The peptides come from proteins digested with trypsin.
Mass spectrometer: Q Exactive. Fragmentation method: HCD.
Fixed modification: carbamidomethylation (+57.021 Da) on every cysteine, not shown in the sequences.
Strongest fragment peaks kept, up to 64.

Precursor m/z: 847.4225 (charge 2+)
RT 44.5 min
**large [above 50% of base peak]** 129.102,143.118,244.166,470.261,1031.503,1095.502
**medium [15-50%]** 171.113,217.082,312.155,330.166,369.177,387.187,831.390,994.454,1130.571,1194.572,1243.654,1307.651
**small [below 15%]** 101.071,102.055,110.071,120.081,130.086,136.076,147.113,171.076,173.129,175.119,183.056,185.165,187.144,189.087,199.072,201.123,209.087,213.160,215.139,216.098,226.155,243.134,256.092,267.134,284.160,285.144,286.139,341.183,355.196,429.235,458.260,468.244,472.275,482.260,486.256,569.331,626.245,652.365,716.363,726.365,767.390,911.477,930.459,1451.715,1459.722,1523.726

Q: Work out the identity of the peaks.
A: y9 (1095.502) | y4 (470.261) | y2 (244.166) | y9-CH4SO (1031.503) | y1-H2O (129.102) | a2 (143.118) | y10 (1194.572) | y8 (994.454) | y11 (1307.651) | int. IN[+0.9840]T-H2O (312.155) | int. IN[+0.9840]T (330.166) | y10-CH4SO (1130.571) | y7 (831.390) | int. N[+0.9840]T (217.082) | b2 (171.113) | b4 (387.187) | y11-CH4SO (1243.654) | b4-H2O (369.177) | int. LV-CO (185.165) | y6 (716.363) | imm. Y (136.076) | y1 (147.113) | y8-CH4SO (930.459) | y13 (1523.726) | int. LV (213.160) | int. N[+0.9840]T-CO (189.087) | int. TL (215.139) | int. N[+0.9840]TLV (429.235) | int. N[+0.9840]T-H2O (199.072) | y2-H2O (226.155) | y1-NH3 (130.086) | int. VT (201.123) | b5-H2O (482.260) | y7-CH4SO (767.390) | y5 (569.331) | y13-CH4SO (1459.722) | y6-CH4SO (652.365) | b3 (286.139) | int. VT-CO (173.129) | int. TL-CO (187.144) | imm. E (102.055) | y3-H2O (355.196)

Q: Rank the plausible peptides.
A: GIN[+0.9840]TLVTYDM[+15.9949]VPEPK (0.99)

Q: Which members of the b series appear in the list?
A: b2, b3 and b4.

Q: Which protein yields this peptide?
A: Cytochrome c oxidase subunit 5A, mitochondrial (COX5A, P20674), residues 73 to 87.

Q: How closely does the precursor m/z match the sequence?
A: theoretical_mz=847.4213; error=+1.4 ppm.

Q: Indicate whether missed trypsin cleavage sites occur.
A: No.